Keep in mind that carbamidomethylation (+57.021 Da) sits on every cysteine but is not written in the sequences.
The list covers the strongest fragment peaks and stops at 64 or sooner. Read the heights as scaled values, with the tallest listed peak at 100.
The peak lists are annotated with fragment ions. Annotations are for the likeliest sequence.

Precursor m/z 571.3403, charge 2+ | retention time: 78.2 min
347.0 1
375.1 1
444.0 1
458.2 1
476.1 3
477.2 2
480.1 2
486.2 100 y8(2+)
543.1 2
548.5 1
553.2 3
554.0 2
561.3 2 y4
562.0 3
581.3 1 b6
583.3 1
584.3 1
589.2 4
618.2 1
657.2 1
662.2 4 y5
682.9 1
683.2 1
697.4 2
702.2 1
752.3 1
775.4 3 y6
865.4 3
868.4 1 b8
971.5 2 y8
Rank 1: GIPVITWTVR
Estimated confidence: 0.99
Mods: none
Monoisotopic mass: 1140.6655 Da
Precursor mass error: +0.5 ppm
Intensity explained: 74%
Bond coverage: 5 of 9
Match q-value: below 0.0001
Observed mass: 1140.666 Da
Stretches of unproven order: G1-I2, P3-V4, W7-T8, V9-R10

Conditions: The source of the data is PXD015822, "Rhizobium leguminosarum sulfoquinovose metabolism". The material is from Rhizobium cf. leguminosarum. Experimental condition: material: whole cell lysate; treatment: sulfoquinovose. The digesting enzyme was trypsin. Instrument: LTQ Orbitrap Elite, CID. Fragment m/z values are accurate only to about 0.5.